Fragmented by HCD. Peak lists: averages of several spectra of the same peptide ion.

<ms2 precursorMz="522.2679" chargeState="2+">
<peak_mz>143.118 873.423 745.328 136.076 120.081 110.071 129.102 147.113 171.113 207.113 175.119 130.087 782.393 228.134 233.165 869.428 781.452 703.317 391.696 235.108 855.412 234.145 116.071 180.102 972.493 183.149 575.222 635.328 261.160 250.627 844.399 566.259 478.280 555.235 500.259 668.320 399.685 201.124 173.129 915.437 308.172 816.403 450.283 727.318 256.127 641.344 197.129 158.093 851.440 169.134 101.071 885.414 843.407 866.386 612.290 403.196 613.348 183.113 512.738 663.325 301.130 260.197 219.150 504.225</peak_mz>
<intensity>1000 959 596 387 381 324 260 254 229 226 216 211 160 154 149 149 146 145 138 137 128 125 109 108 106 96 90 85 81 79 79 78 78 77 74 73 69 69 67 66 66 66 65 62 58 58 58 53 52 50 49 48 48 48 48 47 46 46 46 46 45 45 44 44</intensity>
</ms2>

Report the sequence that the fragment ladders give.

With m/z 522.2679 and charge 2+, the precursor has a neutral mass of 1042.521 Da.

We read the y series from the C-terminus, starting from water plus a proton (19.018):
y ion 256.127: +237.109 = a gap, not read here
y ion 403.196: +147.069 = F
y ion 566.259: +163.063 = Y
y ion 703.317: +137.058 = H
y ion 816.403: +113.086 = L/I
y ion 873.423: +57.020 = G
y ion 972.493: +99.070 = V
Taking the last y ion from MH+ leaves 71.04 = A

From the N-terminus, the b series, with one proton (1.007) as its origin:
b2 171.113: +170.106 = possibly A + V, or G + L/I (order not shown)
b3 228.134: +57.021 = G
b5 478.280: +250.146 = possibly H + L/I (order not shown)
b6 641.344: +163.064 = Y
From the last b ion to the whole peptide (MH+ - H2O): 384.17 = a gap, not read here

The steps fix AVGLHYF(237.109 Da), where a mass stands for residues that they leave open. Leu and Ile weigh the same, so both are written L.

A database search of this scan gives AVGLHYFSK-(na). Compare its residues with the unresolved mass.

237.109: SK-(na), 237.109 by calculation
Peptide mass: 1042.521 Da (calculated).

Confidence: near certain
Assigned peaks: 256.127 y2; 403.196 y3; 566.259 y4; 703.317 y5; 816.403 y6; 873.423 y7; 972.493 y8; 171.113 b2; 228.134 b3; 478.280 b5; 641.344 b6; 855.412 y7-H2O; 143.118 a2; 450.283 a5; 613.348 a6; 207.113 FS-CO internal; 235.108 FS internal; 301.130 HY internal; 308.172 GLH internal; 110.071 immonium H; 120.081 immonium F; 136.076 immonium Y